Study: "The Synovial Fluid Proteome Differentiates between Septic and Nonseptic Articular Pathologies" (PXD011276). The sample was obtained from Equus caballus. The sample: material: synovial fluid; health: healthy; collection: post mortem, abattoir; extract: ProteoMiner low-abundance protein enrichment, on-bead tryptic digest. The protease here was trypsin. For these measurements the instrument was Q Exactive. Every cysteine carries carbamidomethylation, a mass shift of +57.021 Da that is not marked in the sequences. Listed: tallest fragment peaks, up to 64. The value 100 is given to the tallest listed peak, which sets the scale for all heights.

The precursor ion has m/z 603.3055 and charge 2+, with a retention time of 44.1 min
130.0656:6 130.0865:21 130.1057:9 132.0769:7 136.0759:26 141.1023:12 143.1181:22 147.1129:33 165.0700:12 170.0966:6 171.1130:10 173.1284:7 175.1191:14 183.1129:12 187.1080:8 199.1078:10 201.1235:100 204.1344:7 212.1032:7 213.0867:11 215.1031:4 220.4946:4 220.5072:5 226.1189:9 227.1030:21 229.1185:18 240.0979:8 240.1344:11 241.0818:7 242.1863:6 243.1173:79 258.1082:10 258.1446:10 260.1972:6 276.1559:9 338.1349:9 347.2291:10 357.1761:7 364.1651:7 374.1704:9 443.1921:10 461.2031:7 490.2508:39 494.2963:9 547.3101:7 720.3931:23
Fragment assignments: 130.0865 y1-NH3, 147.1129 y1, 201.1235 a2, 229.1185 b2, 242.1863 y2-H2O, 260.1972 y2, 347.2291 y3, 357.1761 b3, 374.1704 int PEF, 461.2031 int PEFS, 494.2963 y4, 720.3931 y6
Leading candidate: DLQEPEFSIK
Chance of being right: 99%
PTMs: none
Molecular formula: C54H84N12O19
Calculated mass: 1204.5976 Da
Precursor error: -0.9 ppm
Share of listed intensity explained: 36%
Bond coverage: 7 of 9
Measured neutral mass: 1204.596 Da